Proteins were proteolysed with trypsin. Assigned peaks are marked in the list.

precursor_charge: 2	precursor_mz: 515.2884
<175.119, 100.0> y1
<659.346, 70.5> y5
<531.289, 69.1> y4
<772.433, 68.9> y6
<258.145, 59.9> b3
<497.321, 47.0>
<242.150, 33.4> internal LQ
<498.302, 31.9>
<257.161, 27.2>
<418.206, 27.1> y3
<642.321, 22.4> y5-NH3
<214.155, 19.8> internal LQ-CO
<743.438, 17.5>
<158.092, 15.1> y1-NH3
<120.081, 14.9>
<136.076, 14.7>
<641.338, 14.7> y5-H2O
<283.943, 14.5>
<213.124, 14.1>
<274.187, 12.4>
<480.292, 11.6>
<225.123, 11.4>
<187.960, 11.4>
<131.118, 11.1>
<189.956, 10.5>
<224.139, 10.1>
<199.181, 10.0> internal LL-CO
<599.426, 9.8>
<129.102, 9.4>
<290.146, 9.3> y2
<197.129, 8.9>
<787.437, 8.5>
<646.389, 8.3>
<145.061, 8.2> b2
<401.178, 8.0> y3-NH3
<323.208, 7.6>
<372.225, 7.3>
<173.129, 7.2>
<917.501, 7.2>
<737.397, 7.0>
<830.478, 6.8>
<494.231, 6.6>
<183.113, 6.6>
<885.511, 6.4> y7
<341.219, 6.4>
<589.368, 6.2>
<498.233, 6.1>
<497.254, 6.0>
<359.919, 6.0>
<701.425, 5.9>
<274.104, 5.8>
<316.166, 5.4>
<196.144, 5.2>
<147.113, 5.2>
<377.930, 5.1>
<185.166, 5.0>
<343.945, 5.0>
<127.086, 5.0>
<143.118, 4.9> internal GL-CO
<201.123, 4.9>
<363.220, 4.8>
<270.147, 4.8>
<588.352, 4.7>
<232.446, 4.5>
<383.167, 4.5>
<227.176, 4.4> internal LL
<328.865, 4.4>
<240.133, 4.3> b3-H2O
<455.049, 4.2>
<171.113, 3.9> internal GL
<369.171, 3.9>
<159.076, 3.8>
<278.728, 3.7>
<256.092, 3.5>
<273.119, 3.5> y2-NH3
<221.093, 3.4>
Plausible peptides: {"SGLLQIQDR": "firm, 99%"}
Modified residues: none
Chemical formula: C43H76N14O15
Error: +0.8 ppm
Matched intensity: 53%
Backbone bonds with an ion: 7 of 8
Neutral mass: 1028.562 Da
Order taken from the database: S1-G2